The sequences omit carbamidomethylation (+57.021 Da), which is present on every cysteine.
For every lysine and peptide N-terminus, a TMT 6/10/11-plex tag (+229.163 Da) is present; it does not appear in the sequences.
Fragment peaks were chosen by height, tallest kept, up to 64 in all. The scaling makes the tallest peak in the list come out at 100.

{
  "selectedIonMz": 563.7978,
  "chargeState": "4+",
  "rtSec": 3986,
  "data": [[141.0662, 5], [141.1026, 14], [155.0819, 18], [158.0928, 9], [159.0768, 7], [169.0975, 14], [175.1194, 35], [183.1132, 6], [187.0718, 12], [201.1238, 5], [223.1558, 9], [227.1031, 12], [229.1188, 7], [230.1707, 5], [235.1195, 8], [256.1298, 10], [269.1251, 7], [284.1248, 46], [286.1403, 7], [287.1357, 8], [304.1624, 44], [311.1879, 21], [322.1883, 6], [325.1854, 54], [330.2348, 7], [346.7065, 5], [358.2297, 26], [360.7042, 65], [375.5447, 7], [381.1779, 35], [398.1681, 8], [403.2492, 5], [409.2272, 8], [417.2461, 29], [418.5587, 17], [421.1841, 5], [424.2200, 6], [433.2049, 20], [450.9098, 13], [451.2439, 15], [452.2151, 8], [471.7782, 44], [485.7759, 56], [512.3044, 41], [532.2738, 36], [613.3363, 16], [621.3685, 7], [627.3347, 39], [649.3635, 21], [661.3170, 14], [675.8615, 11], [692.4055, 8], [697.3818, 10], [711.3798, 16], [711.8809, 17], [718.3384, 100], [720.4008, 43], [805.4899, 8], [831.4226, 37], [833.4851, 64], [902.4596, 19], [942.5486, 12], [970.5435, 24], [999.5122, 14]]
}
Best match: GAPGHALHPGEPALGEVEER (very strong)
Modified residues: only the fixed ones
Intensity explained: 88%
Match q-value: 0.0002
Protein match: Microtubule-associated protein 1A (Map1a, Q9QYR6)
Location: 959-978
Peak assignments:
mz,ion
141.1026,internal AP-CO
155.0819,internal PG
158.0928,y1-NH3
159.0768,internal GE-CO
169.0975,internal AP
175.1194,y1
187.0718,internal GE
201.1238,internal EV-CO
227.1031,internal EP
229.1188,internal EV
230.1707,tag ion
235.1195,internal HP
284.1248,internal PGE
286.1403,internal GEV
287.1357,y2-NH3
304.1624,y2
322.1883,internal HAL
325.1854,b5 2+
330.2348,a2
358.2297,b2
360.7042,b6 2+
375.5447,b10 3+
381.1779,internal PGEP
417.2461,b7 2+
418.5587,b11 3+
421.1841,internal HPGE
433.2049,y3
450.9098,b12 3+
451.2439,b12 3+ iso1
452.2151,internal PGEPA
485.7759,b8 2+
512.3044,b4
532.2738,y4
621.3685,a5
627.3347,b11 2+
649.3635,b5
661.3170,y5
675.8615,b12 2+
692.4055,a6
711.3798,b13 2+
711.8809,b13 2+ iso1
718.3384,y6
720.4008,b6
805.4899,a7
831.4226,y7
833.4851,b7
902.4596,y8
942.5486,a8
970.5435,b8
999.5122,y9

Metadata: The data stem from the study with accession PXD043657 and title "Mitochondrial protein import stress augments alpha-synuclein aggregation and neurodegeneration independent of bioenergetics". The specimen is from Mus musculus. Mouse model of Parkinson disease expressing A53T alpha-synuclein was compared with the same model carrying a mild mitochondrial protein import clogger (Ant1 mutant). Detergent-insoluble fractions of spinal cord were analysed by TMT proteomics to find co-aggregating mitochondrial proteins. Conditions of this sample: material: spinal cord, Triton X-100 insoluble fraction; extract: 0.5% Triton X-100 insoluble fraction. Cleaved with trypsin. Data were collected on Orbitrap Fusion Lumos.